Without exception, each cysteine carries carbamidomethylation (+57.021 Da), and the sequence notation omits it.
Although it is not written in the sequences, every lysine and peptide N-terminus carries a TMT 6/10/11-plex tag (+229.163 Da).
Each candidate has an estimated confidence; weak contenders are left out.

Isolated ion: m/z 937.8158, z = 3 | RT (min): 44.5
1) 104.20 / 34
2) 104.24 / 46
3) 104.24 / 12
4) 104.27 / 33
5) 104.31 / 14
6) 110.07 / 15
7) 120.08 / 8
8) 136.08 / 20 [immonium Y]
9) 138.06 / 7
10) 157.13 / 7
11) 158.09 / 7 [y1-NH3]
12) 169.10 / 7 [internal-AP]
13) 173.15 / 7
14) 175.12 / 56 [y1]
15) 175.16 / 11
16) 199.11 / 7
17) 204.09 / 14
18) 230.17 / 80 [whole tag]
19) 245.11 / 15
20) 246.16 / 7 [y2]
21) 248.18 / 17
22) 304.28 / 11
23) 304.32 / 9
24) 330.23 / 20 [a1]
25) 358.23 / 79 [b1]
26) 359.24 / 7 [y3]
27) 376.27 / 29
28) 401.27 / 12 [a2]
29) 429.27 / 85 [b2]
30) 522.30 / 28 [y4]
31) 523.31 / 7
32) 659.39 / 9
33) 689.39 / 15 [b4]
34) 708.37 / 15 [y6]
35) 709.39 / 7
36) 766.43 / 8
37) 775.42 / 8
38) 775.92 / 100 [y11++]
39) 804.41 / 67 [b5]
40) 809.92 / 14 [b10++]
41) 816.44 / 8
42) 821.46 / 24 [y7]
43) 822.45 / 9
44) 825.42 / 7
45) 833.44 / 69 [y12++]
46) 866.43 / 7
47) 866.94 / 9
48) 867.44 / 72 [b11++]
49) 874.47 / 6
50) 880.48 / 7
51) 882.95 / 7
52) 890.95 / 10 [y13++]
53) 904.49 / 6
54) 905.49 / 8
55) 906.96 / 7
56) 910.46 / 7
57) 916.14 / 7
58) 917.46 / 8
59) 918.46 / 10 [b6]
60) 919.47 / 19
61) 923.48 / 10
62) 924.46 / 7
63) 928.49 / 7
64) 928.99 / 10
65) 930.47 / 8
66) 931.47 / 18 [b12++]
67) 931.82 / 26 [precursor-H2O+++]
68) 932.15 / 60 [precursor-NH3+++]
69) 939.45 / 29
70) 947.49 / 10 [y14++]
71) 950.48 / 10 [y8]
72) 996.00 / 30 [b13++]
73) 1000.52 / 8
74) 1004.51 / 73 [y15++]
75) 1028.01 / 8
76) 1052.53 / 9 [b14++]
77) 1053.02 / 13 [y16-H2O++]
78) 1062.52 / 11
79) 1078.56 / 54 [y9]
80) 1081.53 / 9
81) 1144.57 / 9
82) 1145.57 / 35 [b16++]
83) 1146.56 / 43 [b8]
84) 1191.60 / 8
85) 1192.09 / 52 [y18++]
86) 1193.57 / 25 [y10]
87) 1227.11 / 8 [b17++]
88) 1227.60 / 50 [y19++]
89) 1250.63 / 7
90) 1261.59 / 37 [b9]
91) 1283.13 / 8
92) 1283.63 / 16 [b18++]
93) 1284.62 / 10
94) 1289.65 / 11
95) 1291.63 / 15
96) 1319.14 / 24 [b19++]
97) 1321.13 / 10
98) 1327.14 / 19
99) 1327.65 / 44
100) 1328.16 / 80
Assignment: QAPYDNLN[+0.9840]DKDQELGEYLAR
Reliability: secure
Alternative assignments: none
Modified residues: deamidation on N8
Elemental formula: C117[13C]8H193N29[15N]2O42
Calculated monoisotopic mass: 2810.4128 Da
Error: +4.5 ppm
Bond coverage: 17 of 19
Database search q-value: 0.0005
Protein: Secretogranin-2 (Scg2, P10362)
Location: 493-512
Taxon: Rattus norvegicus
Residues whose order the peaks leave open: P3-Y4, G15-E16

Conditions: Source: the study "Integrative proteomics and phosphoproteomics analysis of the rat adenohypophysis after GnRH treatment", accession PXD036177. Organism(s): Rattus norvegicus. Experimental condition: material: adenohypophysis; multiplexed conditions: negative control and GnRH (gonadorelin) treated. The digest was prepared with trypsin. Note that the data were acquired on Q Exactive HF with HCD fragmentation.